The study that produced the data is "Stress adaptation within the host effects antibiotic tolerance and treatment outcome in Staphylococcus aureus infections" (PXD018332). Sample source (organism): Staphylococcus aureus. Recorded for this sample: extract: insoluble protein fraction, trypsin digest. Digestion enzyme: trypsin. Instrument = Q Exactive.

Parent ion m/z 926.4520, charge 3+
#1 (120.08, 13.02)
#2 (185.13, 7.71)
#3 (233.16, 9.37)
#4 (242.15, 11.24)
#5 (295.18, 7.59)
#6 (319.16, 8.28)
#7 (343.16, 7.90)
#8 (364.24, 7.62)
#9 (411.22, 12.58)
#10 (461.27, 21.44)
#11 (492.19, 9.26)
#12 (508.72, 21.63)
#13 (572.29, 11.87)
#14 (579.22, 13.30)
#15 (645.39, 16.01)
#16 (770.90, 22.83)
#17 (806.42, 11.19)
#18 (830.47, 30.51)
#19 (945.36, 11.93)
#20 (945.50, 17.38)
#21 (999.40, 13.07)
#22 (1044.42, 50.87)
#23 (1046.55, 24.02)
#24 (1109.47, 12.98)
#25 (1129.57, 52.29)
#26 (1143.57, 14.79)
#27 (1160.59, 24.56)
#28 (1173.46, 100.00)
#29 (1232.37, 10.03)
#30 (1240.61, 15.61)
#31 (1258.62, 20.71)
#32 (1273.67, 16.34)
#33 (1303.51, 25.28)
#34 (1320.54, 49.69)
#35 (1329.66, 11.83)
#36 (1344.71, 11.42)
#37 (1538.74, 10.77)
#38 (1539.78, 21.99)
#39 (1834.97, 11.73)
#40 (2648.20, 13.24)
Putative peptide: M(+15.99)IDHGM(+15.99)NNVEFIAINTDGQALNLSK
Estimated probability: 90%
Molecular formula: C117H189N33O41S2
Calculated monoisotopic mass: 2776.3160 Da
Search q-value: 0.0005
Measured neutral mass: 2776.334 Da
Matched peaks: 120.08: imm. F | 185.13: internal IA | 343.16: internal NVE | 461.27: y4 | 572.29: y11-NH3^2+ | 645.39: y6 | 830.47: y8 | 945.36: b8 | 945.50: y9 | 1044.42: b9 | 1046.55: y10 | 1109.47: b10-CH4SO | 1143.57: y11-NH3 | 1160.59: y11 | 1173.46: b10 | 1273.67: y12 | 1303.51: b11-NH3 | 1320.54: b11 | 1344.71: y13